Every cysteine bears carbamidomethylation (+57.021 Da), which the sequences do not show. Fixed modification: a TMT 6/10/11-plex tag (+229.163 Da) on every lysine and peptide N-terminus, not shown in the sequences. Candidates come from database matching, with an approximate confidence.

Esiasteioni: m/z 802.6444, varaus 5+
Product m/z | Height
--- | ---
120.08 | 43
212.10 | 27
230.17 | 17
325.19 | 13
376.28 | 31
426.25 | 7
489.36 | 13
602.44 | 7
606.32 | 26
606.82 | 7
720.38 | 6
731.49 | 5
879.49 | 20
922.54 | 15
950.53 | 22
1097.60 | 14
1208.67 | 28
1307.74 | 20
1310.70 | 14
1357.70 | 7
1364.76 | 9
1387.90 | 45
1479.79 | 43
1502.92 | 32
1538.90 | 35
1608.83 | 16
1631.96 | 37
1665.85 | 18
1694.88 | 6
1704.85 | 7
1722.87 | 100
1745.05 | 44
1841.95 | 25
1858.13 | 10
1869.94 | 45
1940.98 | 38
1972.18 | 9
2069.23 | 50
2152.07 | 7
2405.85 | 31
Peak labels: 376.28 y1 +K | 489.36 y2 +L | 602.44 y3 +L | 731.49 y4 +E | 1387.90 y8 | 1502.92 y9 +N[+0.9840] | 1631.96 y10 +E | 1745.05 y11 +L | 1858.13 y12 +I | 1972.18 y13 +N | 2069.23 y14 +P | 922.54 b4 | 1208.67 b7 +ATN | 1307.74 b8 +V | 1364.76 b9 +G | 1479.79 b10 +D | 1608.83 b11 +E | 1665.85 b12 +G | 1722.87 b13 +G | 1869.94 b14 +F | 1940.98 b15 +A | 2152.07 b17 +PN | 1704.85 b13-H2O | 1694.88 a13 | 1841.95 a14 | 212.10 internal PN | 325.19 internal PNI | 120.08 immonium F | 230.17 whole tag
Leading candidate: YGKDATNVGDEGGFAPNILEN[+0.9840]KEGLELLK (prob. 0.98)
Modifications: deamidation on N21; Calculated mass: 4008.1867 Da; Mass error: -0.3 ppm; Share of listed intensity explained: 80%; Cleavages seen: 20 of 28; From protein: Alpha-enolase (ENO1, P06733); Measured neutral mass: 4008.186 Da; Residues whose order the peaks leave open: Y1-D4, A5-N7, K22-L25

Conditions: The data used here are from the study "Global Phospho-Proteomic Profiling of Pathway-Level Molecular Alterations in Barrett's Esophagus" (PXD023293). The material is from Homo sapiens. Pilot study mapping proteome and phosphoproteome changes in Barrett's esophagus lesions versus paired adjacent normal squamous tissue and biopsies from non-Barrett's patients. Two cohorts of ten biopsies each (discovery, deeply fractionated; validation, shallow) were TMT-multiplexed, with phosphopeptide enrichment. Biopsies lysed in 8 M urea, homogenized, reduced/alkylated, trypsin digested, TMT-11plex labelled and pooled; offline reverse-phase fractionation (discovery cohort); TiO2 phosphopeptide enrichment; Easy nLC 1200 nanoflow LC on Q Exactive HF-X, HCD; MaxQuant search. Sample details: material: esophageal biopsy; multiplexed: Barrett's esophagus, paired adjacent normal and non-Barrett's control biopsies. Proteolysis: trypsin. The experiment used Q Exactive HF-X as its mass spectrometer. These are deconvoluted peaks, so an ion of higher charge, the precursor included, can appear at its 1+ m/z.